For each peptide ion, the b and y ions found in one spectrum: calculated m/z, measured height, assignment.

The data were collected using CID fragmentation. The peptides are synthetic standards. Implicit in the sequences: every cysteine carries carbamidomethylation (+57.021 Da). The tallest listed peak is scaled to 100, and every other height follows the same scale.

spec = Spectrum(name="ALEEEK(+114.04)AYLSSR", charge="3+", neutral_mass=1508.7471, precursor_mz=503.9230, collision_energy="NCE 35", mz_values=[663.320,349.183,462.267,625.330,581.293,524.751,572.256,443.214,313.169,314.171,885.431,598.799,185.128,469.756,696.367,262.151,1048.495,231.637,407.701,814.394,534.278,719.862], intensity_values=[100,58,52,30,20,17,17,15,14,14,11,9,8,6,6,5,5,4,4,4,3,3], assignment=["y10++","y3","y4","y5","b9++","b8++","b5","b4","y5++","b3","b7","y9++","b2","y7++","y6","y2","b8","y4++","b6++","b6","y8++","y11++"])

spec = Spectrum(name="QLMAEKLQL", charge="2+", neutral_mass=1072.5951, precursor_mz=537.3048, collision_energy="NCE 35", mz_values=[501.340,701.419,471.758,832.460,630.382,242.150,416.733,373.190,260.160,407.728,814.449], intensity_values=[100,89,78,78,67,44,44,33,22,22,22], assignment=["y4","y6","b8++","y7","y5","b2","y7++","b3","y2","b7++","b7"])

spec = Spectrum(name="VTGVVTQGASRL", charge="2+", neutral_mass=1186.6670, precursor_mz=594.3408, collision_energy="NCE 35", mz_values=[528.793,732.400,831.468,503.294,357.213,987.558,631.352,456.282,685.388,375.235,813.446,544.807,446.272,557.329,258.145,288.203,201.123,494.283,742.409,900.479,366.704,416.238,465.772,930.537], intensity_values=[100,55,55,30,24,21,17,16,15,14,12,9,8,7,6,6,5,5,3,3,2,2,2,2], assignment=["b11++","y7","y8","y5","b4","y10","y6","b5","b7","y3","b9","y11++","y4","b6","b3","y2","b2","y10++","b8","b10","y7++","y8++","y9++","y9"])

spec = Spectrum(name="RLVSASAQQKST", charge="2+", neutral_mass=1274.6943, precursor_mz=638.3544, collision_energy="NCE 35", mz_values=[578.825,941.516,813.458,685.399,527.330,614.362,535.309,369.261,1069.611,335.193,456.293,463.251,471.262,907.448,407.233,749.379,591.310,270.192,343.203,662.347], intensity_values=[100,78,51,23,14,14,13,10,10,8,5,5,5,5,4,3,2,1,1,1], assignment=["b11++","b9","b8","b7","b5","b6","b10++","b3","b10","y3","b4","y4","b9++","y9","b8++","y7","y5","b2","b7++","y6"])

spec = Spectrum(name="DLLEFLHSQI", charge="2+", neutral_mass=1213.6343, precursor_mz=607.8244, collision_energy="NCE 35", mz_values=[542.277,873.446,1083.547,493.769,744.404,484.251,731.397,986.531,229.118,342.202,471.245,868.456,597.336,618.313,347.193,550.311,955.488,478.248,260.160,434.732], intensity_values=[100,72,66,58,53,51,44,43,38,35,34,26,23,14,8,8,6,4,2,2], assignment=["b9++","y7","b9","y8++","y6","y4","b6","y8","b2","b3","b4","b7","y5","b5","y3","y9++","b8","b8++","y2","b7++"])

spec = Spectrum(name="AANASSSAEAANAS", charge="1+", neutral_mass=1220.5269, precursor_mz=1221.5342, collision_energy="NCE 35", mz_values=[1116.492,931.412,1045.454,860.374,789.337,807.348,660.295,720.316,894.380,1079.460,633.284], intensity_values=[100,25,20,15,10,4,2,2,2,2,1], assignment=["b13","b11","b12","b10","b9","y9","b8","y8","y10","y12","y7"])

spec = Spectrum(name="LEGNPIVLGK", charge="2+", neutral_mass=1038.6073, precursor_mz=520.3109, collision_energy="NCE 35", mz_values=[797.488,626.424,243.134,414.198,511.251,317.218,204.134,926.531,416.287,723.404,836.488,740.466,624.335,300.155,463.769,529.371], intensity_values=[100,44,35,20,20,12,7,7,6,6,6,5,3,2,1,1], assignment=["y8","y6","b2","b4","b5","y3","y2","y9","y4","b7","b8","y7","b6","b3","y9++","y5"])